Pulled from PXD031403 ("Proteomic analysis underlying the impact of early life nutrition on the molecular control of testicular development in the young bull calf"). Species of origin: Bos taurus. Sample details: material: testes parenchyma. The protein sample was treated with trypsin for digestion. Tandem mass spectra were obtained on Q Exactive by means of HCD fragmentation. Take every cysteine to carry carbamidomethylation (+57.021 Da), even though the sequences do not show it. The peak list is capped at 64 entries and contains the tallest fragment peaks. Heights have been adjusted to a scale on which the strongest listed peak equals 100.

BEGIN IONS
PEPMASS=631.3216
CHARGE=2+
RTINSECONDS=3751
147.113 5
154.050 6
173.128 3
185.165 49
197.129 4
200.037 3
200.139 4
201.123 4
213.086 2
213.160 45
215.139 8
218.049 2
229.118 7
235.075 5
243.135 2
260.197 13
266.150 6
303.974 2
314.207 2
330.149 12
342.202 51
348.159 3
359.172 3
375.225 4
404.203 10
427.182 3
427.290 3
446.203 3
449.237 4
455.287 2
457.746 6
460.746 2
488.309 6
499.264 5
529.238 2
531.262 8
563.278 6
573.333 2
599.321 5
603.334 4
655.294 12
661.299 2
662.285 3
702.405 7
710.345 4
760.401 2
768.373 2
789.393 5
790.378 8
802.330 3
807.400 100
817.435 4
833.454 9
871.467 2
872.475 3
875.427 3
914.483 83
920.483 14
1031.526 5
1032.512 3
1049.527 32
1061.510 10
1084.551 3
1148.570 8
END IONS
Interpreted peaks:
| m/z | ion |
|---|---|
| 914.48 | y8 |
| 260.20 | y2 |
| 655.29 | int(PDVDLD) |
| 330.15 | b3-H2O |
| 1061.51 | y9 |
| 531.26 | y9^2+ |
| 702.41 | y6 |
| 457.75 | y8^2+ |
| 488.31 | y4 |
| 147.11 | y1 |
| 599.32 | precursor-CH4SO^2+ |
| 499.26 | y9-CH4SO^2+ |
| 201.12 | b2 |
| 817.44 | y7 |
| 449.24 | y8-NH3^2+ |
| 603.33 | y5 |
| 375.23 | y3 |
| 348.16 | b3 |
| 173.13 | a2 |
| 1084.55 | y10-CH4SO |
| 427.18 | int(PDVD) |
Interpretation: ISM(+15.99)PDVDLDLK
ID confidence: 99%
Formula: C54H92N12O20S; Calculated mass: 1260.6272 Da; Mass error: +1.2 ppm; Share of listed intensity explained: 32%; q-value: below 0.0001; From protein: AHNAK nucleoprotein (AHNAK, A0A3Q1NE82); Location: 4591-4601; Precursor neutral mass: 1260.629 Da; Order taken from the database: I1-S2
Further peaks fit a co-eluting peptide: IVEIPFNSTNK (2+, m/z 631.34): b2 213.16, b3 342.20, b4 455.29, y5 563.28, y6 710.35, y7 807.40, y8 920.48, y9 1049.53